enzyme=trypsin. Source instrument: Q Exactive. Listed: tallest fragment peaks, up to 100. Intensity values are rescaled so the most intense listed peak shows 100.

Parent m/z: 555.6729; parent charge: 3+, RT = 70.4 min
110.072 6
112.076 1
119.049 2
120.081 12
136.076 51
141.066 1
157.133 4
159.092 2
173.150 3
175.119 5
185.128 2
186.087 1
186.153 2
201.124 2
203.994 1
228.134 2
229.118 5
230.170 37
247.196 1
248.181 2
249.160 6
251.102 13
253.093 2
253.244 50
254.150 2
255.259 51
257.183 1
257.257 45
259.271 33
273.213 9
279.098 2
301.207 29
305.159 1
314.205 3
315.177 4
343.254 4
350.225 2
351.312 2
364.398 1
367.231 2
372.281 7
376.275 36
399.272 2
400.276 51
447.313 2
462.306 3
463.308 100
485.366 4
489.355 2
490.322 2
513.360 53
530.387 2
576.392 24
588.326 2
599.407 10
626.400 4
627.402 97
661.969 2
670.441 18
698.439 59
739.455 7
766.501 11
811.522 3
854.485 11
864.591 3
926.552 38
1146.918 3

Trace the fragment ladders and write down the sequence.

The neutral mass of the precursor (m/z 555.6729, 3+) is 1663.997 Da.

From a start of water plus a proton (19.018), the y ions read from the C-terminal end:
y1 376.275: +357.257 = K(+229.16)
y2 463.308: +87.033 = S
y3 576.392: +113.084 = L/I
y4 739.455: +163.063 = Y
y5 854.485: +115.030 = D
Intact peptide (MH+) less the final y ion: 810.52 = an open gap

From the N-terminus, the b series, with one proton (1.007) as its origin:
b1 301.207: +300.200 = A with the terminal +229.16
b2 400.276: +99.069 = V
b3 513.360: +113.084 = L/I
b4 627.402: +114.042 = N
b5 698.439: +71.037 = A
b6 811.522: +113.083 = L/I
b7 926.552: +115.030 = D

Peptide matched to the spectrum: (+229.16)-AVLNAIDYISK(+229.16), computed mass 1663.991 Da. Note that the steps do not separate L from I.

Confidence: 99%
Peak labels: 376.275 = y1; 463.308 = y2; 576.392 = y3; 739.455 = y4; 854.485 = y5; 301.207 = b1; 400.276 = b2; 513.360 = b3; 627.402 = b4; 698.439 = b5; 811.522 = b6; 926.552 = b7; 273.213 = a1; 372.281 = a2; 485.366 = a3; 599.407 = a4; 670.441 = a5; 157.133 = internal AI-CO; 185.128 = internal AI; 186.087 = internal NA; 201.124 = internal IS; 228.134 = internal LN; 229.118 = internal ID; 251.102 = internal DY-CO; 279.098 = internal DY; 136.076 = imm. Y; 230.170 = intact tag